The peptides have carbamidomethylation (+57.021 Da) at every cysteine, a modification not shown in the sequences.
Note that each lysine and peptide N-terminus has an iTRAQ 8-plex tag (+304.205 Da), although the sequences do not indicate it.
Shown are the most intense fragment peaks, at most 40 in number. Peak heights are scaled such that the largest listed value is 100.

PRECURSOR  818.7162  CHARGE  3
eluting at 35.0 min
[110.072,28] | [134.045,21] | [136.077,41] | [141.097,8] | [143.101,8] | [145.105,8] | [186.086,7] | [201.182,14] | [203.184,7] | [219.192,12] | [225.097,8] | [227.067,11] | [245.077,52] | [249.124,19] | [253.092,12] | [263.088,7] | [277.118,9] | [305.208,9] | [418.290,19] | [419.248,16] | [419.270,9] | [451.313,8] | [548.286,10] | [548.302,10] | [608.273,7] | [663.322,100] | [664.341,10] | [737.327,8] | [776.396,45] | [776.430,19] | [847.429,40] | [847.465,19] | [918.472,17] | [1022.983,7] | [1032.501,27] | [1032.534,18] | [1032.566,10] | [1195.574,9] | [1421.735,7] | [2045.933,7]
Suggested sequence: NEDLAANYLLDHQNEFED
Posterior probability: 99%
PTMs: only the fixed ones | Calculated mass: 2453.1290 Da | Matched intensity: 64% | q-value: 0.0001 | Neutral mass: 2453.127 Da | Residues whose order the peaks leave open: D11-E15
Matched peaks: 110.072 [imm. H], 134.045 [y1], 136.077 [imm. Y], 186.086 [AN internal], 225.097 [DH-CO internal], 245.077 [y2-H2O], 253.092 [DH internal], 263.088 [y2], 305.208 [intact tag], 419.248 [b1], 548.302 [b2], 663.322 [b3], 776.396 [b4], 847.429 [b5], 918.472 [b6], 1022.983 [b15++], 1032.534 [b7], 1195.574 [b8], 1421.735 [b10]

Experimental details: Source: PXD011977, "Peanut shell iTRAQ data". The sample material stems from Arachis hypogaea. The protease here was trypsin. For these measurements the instrument was TripleTOF 5600.